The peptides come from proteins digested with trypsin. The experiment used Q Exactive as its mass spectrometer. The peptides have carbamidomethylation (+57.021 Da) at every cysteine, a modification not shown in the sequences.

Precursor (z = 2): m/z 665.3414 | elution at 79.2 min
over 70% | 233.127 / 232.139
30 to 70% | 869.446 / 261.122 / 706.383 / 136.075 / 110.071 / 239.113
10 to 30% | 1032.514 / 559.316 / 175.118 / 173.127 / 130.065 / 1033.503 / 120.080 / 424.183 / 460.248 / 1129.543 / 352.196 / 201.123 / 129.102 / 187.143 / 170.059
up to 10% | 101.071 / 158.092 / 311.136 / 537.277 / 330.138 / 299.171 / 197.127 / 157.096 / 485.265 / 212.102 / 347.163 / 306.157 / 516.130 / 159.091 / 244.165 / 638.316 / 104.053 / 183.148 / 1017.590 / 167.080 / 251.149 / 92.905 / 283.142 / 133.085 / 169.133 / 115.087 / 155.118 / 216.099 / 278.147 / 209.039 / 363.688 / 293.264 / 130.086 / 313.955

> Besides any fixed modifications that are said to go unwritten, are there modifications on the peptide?
None.

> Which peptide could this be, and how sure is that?
1) LSPYYFVLDGR | 99%

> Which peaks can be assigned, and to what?
- 120.080: Imm-F
- 136.075: Imm-Y
- 158.092: y1-NH3
- 173.127: a2
- 175.118: y1
- 201.123: b2
- 232.139: y2
- 233.127: internal PY-CO
- 261.122: internal PY
- 283.142: internal YF-CO
- 311.136: internal YF
- 330.138: y3-NH3
- 347.163: y3
- 424.183: internal PYY
- 460.248: y4
- 559.316: y5
- 706.383: y6
- 869.446: y7
- 1032.514: y8

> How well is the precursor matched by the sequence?
The expected m/z is 665.3455, making the error -6.2 ppm.